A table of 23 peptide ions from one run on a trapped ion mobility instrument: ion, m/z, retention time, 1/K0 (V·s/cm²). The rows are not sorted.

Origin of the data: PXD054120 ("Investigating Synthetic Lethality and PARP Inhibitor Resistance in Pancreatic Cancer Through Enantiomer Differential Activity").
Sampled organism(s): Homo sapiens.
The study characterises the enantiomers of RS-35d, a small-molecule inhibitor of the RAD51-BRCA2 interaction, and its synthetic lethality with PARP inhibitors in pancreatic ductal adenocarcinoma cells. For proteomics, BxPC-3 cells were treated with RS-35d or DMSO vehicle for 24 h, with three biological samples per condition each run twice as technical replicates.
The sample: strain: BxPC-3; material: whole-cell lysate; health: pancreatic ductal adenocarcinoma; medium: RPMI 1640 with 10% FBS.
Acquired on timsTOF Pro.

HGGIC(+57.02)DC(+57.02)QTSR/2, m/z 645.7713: 7.4 min, 1/K0 0.919
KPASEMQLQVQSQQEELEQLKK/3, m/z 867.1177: 29.5 min, 1/K0 1.033
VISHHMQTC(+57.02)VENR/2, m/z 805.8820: 13.2 min, 1/K0 1.051
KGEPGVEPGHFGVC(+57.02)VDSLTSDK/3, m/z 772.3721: 31.6 min, 1/K0 0.928
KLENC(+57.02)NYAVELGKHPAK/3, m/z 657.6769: 18.3 min, 1/K0 0.919
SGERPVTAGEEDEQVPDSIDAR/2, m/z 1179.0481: 25.8 min, 1/K0 1.210
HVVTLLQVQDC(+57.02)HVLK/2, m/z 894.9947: 30.9 min, 1/K0 1.191
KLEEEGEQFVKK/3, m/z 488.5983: 18.0 min, 1/K0 0.781
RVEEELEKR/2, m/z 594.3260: 7.6 min, 1/K0 0.909
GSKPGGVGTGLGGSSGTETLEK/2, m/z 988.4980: 21.6 min, 1/K0 1.141
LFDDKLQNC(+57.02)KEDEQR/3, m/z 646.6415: 20.4 min, 1/K0 0.878
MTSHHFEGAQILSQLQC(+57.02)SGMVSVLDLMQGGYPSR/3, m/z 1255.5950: 56.4 min, 1/K0 1.121
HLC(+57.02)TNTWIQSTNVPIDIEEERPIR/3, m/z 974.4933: 39.7 min, 1/K0 1.048
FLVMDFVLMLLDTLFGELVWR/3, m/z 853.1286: 59.1 min, 1/K0 1.094
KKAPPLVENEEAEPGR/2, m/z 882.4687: 16.3 min, 1/K0 1.082
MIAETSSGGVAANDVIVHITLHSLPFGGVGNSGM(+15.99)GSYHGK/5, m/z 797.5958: 45.2 min, 1/K0 1.030
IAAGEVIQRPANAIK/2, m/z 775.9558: 25.6 min, 1/K0 1.112
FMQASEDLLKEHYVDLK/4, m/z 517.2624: 36.3 min, 1/K0 0.828
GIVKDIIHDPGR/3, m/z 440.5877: 23.3 min, 1/K0 0.802
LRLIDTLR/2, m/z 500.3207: 24.5 min, 1/K0 0.867
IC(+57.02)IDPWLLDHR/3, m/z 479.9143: 41.5 min, 1/K0 0.798
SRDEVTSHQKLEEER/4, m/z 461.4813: 7.6 min, 1/K0 0.769
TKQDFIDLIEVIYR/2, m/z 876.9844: 53.0 min, 1/K0 1.122